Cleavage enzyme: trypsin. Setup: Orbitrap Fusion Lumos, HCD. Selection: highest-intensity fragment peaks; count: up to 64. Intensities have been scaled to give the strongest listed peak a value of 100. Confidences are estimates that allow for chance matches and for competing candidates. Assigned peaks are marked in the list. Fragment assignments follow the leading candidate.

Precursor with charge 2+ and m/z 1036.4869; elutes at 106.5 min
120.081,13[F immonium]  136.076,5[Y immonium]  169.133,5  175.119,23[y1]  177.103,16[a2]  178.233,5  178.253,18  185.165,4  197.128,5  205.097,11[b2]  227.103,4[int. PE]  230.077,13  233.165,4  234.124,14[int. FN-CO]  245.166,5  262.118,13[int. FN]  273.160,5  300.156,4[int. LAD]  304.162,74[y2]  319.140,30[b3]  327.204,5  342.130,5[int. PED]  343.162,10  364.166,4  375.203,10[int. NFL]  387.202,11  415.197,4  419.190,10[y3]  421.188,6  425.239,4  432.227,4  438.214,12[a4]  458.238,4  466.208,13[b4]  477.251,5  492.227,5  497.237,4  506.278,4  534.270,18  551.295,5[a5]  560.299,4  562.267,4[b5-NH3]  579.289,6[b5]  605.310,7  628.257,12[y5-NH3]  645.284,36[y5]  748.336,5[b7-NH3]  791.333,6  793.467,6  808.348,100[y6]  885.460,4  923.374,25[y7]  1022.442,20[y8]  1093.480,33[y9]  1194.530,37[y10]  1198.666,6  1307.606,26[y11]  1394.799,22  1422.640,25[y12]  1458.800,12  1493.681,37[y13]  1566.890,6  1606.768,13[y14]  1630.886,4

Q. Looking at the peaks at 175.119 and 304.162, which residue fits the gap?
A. Subtraction gives 129.043, which matches the residue mass of glutamate (E) (129.043).

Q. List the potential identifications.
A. GFNFLADLTAVDYPEDER
Confidence in the match: firm

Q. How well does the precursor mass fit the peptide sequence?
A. The error is +2.8 ppm, given a calculated m/z of 1036.4840.